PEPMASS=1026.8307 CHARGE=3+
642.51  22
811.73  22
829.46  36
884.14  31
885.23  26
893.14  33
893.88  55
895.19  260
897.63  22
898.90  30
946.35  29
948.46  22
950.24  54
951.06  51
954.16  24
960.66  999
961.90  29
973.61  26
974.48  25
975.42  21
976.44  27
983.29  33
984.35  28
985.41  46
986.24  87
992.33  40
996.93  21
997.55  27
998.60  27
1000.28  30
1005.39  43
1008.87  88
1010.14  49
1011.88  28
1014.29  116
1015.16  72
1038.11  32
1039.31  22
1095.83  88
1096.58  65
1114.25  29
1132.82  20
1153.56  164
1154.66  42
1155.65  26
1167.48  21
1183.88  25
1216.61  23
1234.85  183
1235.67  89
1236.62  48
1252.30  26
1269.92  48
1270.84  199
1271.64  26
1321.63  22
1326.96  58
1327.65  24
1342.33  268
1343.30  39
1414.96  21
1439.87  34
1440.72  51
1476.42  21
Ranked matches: {"SLPELAYDYGALEPYISGEIM[+15.9949]ELHHSK": "very likely, 90%"}
PTMs: oxidation on M21 | Calculated mass: 3077.4692 Da | Explained intensity: 10% | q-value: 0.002 | From protein: Superoxide dismutase (KP509_21G003000, A0A8T2S8Y7) | Species: Ceratopteris richardii | Specificity: one end was not made by the enzyme
Peak annotations: 1014.29 (y18++), 1095.83 (y19++), 1234.85 (y21++), 1439.87 (y25++)

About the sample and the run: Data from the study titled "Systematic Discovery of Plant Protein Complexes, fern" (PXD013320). The biological material was derived from Ceratopteris richardii. Conditions of this sample: run type: fraction series; material: frond extract; extract: native extract, size exclusion chromatography. Peptides were produced with trypsin as the protease. Instrument of acquisition: Orbitrap Fusion. Low-resolution MS/MS; allow 0.5 m/z on fragment masses.